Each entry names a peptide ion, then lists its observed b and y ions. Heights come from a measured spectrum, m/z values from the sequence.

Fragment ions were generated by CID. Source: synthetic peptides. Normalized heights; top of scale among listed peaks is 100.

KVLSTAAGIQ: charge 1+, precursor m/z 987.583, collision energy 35
(841.514 : 100)[b(9)] (671.409 : 15)[b(7)] (728.430 : 12)[b(8)] (600.372 : 7)[b(6)] (859.488 : 3)[y(9)] (529.334 : 2)[b(5)] (760.420 : 2)[y(8)] (647.336 : 1)[y(7)]

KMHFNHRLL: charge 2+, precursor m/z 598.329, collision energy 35
(468.762 : 100)[y(7) 2+] (534.282 : 62)[y(8) 2+] (799.457 : 37)[y(6)] (532.782 : 33)[b(8) 2+] (936.516 : 25)[y(7)] (652.389 : 23)[y(5)] (476.240 : 15)[b(7) 2+] (538.346 : 14)[y(4)]
(397.202 : 7)[b(3)] (401.287 : 7)[y(3)] (544.270 : 7)[b(4)] (1067.557 : 7)[y(8)] (658.313 : 4)[b(5)] (795.372 : 4)[b(6)] (260.143 : 3)[b(2)] (400.232 : 3)[y(6) 2+]
(398.190 : 2)[b(6) 2+] (269.677 : 1)[y(4) 2+] (951.473 : 1)[b(7)]

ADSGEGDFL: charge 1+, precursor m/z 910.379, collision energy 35
(779.284 : 100)[b(8)] (632.216 : 28)[b(7)] (724.315 : 22)[y(7)] (460.167 : 10)[b(5)] (637.283 : 9)[y(6)] (517.189 : 3)[b(6)] (580.261 : 3)[y(5)] (839.342 : 3)[y(8)]

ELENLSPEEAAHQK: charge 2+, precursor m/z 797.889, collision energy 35
(909.442 : 100)[y(8)] (996.474 : 88)[y(9)] (554.305 : 12)[y(5)] (599.304 : 11)[b(5)] (676.826 : 11)[y(12) 2+] (1109.559 : 10)[y(10)] (612.304 : 9)[y(11) 2+] (686.336 : 8)[b(6)]
(683.347 : 7)[y(6)] (412.230 : 6)[y(3)] (555.283 : 6)[y(10) 2+] (1223.601 : 6)[y(11)] (483.267 : 5)[y(4)] (733.368 : 5)[y(13) 2+] (1320.607 : 5)[b(12)] (275.171 : 3)[y(2)]
(486.219 : 3)[b(4)] (455.225 : 2)[y(8) 2+] (498.741 : 2)[y(9) 2+] (724.836 : 2)[b(13) 2+] (812.390 : 2)[y(7)] (1183.548 : 2)[b(11)] (1352.644 : 2)[y(12)] (1448.665 : 2)[b(13)]
(372.177 : 1)[b(3)] (912.431 : 1)[b(8)] (1041.474 : 1)[b(9)] (1112.511 : 1)[b(10)]

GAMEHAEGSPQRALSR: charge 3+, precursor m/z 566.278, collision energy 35
(654.842 : 100)[y(12) 2+] (586.313 : 55)[y(11) 2+] (550.794 : 45)[y(10) 2+] (719.363 : 45)[y(13) 2+] (486.273 : 30)[y(9) 2+] (526.208 : 17)[b(5)] (548.230 : 16)[b(11) 2+] (784.884 : 12)[y(14) 2+]
(726.288 : 10)[b(7)] (597.245 : 9)[b(6)] (414.246 : 6)[y(7) 2+] (457.762 : 5)[y(8) 2+] (870.341 : 4)[b(9)] (260.106 : 3)[b(3)] (389.149 : 3)[b(4)] (661.799 : 3)[b(13) 2+]
(718.341 : 3)[b(14) 2+] (262.151 : 2)[y(2)] (446.272 : 2)[y(4)] (484.201 : 2)[b(10) 2+] (626.280 : 2)[b(12) 2+] (761.857 : 2)[b(15) 2+] (783.309 : 2)[b(8)] (175.119 : 1)[y(1)]
(375.235 : 1)[y(3)] (602.373 : 1)[y(5)]

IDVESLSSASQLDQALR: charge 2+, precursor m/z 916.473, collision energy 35
(930.500 : 100)[y(8)] (1175.601 : 83)[y(11)] (1088.569 : 54)[y(10)] (602.326 : 53)[y(5)] (715.410 : 49)[y(6)] (1001.537 : 41)[y(9)] (843.468 : 33)[y(7)] (487.299 : 25)[y(4)]
(1230.621 : 23)[b(12)] (657.345 : 18)[b(6)] (359.240 : 17)[y(3)] (1375.718 : 17)[y(13)] (1657.828 : 17)[b(16)] (902.447 : 16)[b(9)] (1345.648 : 13)[b(13)] (1117.537 : 12)[b(11)]
(1288.686 : 12)[y(12)] (752.884 : 11)[y(14) 2+] (1473.707 : 11)[b(14)] (544.261 : 8)[b(5)] (744.377 : 8)[b(7)] (802.418 : 7)[y(15) 2+] (831.409 : 7)[b(8)] (1544.744 : 7)[b(15)]
(288.203 : 6)[y(2)] (457.229 : 6)[b(4)] (989.479 : 6)[b(10)] (328.187 : 2)[b(3)] (1504.760 : 2)[y(14)] (688.362 : 1)[y(13) 2+]

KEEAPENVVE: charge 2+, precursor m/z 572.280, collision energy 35
(498.753 : 100)[b(9) 2+] (897.431 : 69)[b(8)] (996.500 : 52)[b(9)] (458.225 : 47)[b(4)] (449.219 : 44)[b(8) 2+] (686.336 : 34)[y(6)] (247.129 : 21)[y(2)] (555.277 : 19)[b(5)]
(886.415 : 9)[y(8)] (1015.458 : 8)[y(9)] (757.373 : 7)[y(7)] (798.363 : 7)[b(7)] (258.145 : 6)[b(2)] (387.187 : 5)[b(3)] (684.320 : 5)[b(6)] (460.240 : 3)[y(4)]
(346.197 : 2)[y(3)] (342.664 : 1)[b(6) 2+] (589.283 : 1)[y(5)]

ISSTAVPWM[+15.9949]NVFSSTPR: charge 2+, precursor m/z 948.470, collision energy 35
(1337.631 : 100)[y(11)] (559.309 : 14)[b(6)] (669.319 : 7)[y(11) 2+] (1436.688 : 6)[b(13)] (547.283 : 4)[y(5)] (694.352 : 4)[y(6)] (460.251 : 3)[y(4)] (848.412 : 3)[y(15) 2+]
(907.463 : 3)[y(8)] (373.219 : 2)[y(3)] (1054.499 : 2)[y(9)] (1202.587 : 2)[b(11)] (1240.578 : 1)[y(10)] (1349.656 : 1)[b(12)]

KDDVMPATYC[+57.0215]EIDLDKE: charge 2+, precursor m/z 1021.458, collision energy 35
(1453.651 : 100)[y(12)] (589.265 : 30)[b(5)] (1584.692 : 17)[y(13)] (1538.650 : 14)[b(13)] (1766.761 : 13)[b(15)] (1184.514 : 12)[y(9)] (1285.562 : 12)[y(10)] (1423.623 : 12)[b(12)]
(619.293 : 9)[y(5)] (858.403 : 9)[b(8)] (504.266 : 8)[y(4)] (757.355 : 8)[b(7)] (1310.539 : 7)[b(11)] (1651.734 : 7)[b(14)] (957.411 : 6)[y(16) 2+] (1683.760 : 6)[y(14)]
(732.377 : 5)[y(6)] (1356.599 : 5)[y(11)] (359.156 : 4)[b(3)] (391.182 : 4)[y(3)] (458.225 : 4)[b(4)] (861.420 : 4)[y(7)] (1181.497 : 4)[b(10)] (1798.787 : 4)[y(15)]
(947.932 : 3)[b(16) 2+] (686.318 : 2)[b(6)] (727.329 : 2)[y(12) 2+] (883.884 : 2)[b(15) 2+] (1913.814 : 2)[y(16)] (591.252 : 1)[b(10) 2+]